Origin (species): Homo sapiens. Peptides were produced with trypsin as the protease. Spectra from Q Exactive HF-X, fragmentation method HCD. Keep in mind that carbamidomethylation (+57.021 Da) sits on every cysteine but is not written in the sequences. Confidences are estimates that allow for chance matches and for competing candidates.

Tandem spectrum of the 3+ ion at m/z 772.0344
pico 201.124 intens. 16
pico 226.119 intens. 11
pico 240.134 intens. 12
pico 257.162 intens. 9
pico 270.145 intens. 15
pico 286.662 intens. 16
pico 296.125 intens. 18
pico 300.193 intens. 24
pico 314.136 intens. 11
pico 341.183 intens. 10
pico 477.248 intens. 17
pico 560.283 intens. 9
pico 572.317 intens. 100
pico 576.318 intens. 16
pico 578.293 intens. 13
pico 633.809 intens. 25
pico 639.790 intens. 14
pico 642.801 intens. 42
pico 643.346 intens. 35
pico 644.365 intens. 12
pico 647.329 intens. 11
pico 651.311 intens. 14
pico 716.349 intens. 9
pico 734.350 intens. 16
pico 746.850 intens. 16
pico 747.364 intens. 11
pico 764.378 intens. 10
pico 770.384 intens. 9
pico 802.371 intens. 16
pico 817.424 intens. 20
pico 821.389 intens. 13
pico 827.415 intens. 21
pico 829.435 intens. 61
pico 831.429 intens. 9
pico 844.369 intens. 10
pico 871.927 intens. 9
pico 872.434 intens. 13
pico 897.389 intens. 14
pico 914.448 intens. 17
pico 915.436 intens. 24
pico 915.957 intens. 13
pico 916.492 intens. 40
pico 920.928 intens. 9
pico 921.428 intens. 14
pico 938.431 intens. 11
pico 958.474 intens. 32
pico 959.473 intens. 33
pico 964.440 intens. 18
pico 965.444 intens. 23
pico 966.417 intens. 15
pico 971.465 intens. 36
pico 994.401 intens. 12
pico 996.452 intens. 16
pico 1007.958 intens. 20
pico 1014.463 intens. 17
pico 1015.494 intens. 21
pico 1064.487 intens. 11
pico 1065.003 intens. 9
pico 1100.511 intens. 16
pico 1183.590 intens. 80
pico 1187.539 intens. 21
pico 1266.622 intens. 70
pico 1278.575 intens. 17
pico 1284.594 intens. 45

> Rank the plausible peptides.
1. SVLSSGYQKT(+79.97)PQEWAPQTAR [99%]

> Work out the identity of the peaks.
int. LS = 201.124 | int. PQ = 226.119 | int. QK = 257.162 | y5 2+ = 286.662 | b3 = 300.193 | int. GYQK = 477.248 | y5 = 572.317 | y12 2+ = 746.850 | y13-NH3 2+ = 802.371 | y7 = 829.435 | y15 2+ = 920.928 | y15 2+ 13C = 921.428 | y8 = 958.474 | y8 13C = 959.473 | y16 2+ = 964.440 | y17 2+ = 1007.958 | y10 = 1183.590 | y11-H3PO4 = 1266.622

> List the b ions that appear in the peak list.
b3.